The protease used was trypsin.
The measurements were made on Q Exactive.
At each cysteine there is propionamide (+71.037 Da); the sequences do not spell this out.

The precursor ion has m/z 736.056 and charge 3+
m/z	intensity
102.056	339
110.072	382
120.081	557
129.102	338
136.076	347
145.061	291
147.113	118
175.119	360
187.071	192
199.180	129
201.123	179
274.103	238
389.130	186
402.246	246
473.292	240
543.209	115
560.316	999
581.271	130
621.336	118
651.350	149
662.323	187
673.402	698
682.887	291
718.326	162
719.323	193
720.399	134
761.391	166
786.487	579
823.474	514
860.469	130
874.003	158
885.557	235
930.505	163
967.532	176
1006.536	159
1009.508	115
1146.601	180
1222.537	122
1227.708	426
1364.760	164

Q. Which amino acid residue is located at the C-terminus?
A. Arginine [R].

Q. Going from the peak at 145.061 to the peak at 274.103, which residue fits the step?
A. The residue matching the gap of 129.042 is glutamate (E), residue mass 129.043.

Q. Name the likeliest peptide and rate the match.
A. SGEDATPALHGADVVLISAGVAR
Assignment confidence: 0.99

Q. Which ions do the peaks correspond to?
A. 560.316 y6 | 673.402 y7 | 786.487 y8 | 823.474 y17(2+) | 1227.708 y13 | 110.072 immonium H | 175.119 y1 | 102.056 immonium E | 682.887 y14(2+) | 145.061 b2 | 402.246 y4 | 274.103 b3 | 885.557 y9 | 187.071 int GE | 389.130 b4 | 201.123 int IS | 1364.760 y14 | 874.003 y18(2+) | 1222.537 b13 | 543.209 b6-H2O

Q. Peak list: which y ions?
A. y1, y4, y6, y7, y8, y9, y13, y14, y17 and y18.